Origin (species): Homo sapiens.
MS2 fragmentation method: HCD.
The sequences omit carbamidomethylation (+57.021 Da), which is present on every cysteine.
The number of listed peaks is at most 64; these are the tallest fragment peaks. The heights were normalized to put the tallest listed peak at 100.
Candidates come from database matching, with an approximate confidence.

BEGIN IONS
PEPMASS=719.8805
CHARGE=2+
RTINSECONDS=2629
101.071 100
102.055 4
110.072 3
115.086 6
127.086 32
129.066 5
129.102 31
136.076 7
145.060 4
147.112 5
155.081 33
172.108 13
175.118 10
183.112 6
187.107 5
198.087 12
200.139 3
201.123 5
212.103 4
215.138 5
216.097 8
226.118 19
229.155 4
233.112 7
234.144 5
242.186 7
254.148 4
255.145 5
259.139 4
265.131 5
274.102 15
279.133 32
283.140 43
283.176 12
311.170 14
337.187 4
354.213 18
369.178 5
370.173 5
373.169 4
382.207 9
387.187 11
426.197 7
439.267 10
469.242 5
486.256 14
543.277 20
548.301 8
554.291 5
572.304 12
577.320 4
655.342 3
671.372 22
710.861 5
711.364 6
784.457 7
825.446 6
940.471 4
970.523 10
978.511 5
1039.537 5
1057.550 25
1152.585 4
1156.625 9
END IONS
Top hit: GPQVSGELKGPGVDV
Posterior probability: 0.99
Next best: none close
Mods: none; Elemental formula: C62H103N17O22; Matched intensity: 62%; Cleavages seen: 10 of 14; Species: Homo sapiens
Peak assignments: 101.071 Q immonium | 283.140 b3 | 155.081 b2 | 127.086 a2 | 1057.550 y11 | 671.372 y7 | 543.277 y6 | 354.213 a4 | 274.102 internal SGE | 486.256 y5 | 311.170 internal GPGV | 283.176 internal KGP | 387.187 internal SGEL | 970.523 y10 | 382.207 b4 | 1156.625 y12 | 784.457 y8 | 233.112 y2 | 711.364 precursor-NH3++ | 554.291 b12++ | 265.131 b3-H2O | 469.242 b5 | 1039.537 y11-H2O | 255.145 a3 | 369.178 internal PGVD | 212.103 internal GPG | 254.148 internal PGV | 102.055 E immonium | 373.169 internal VSGE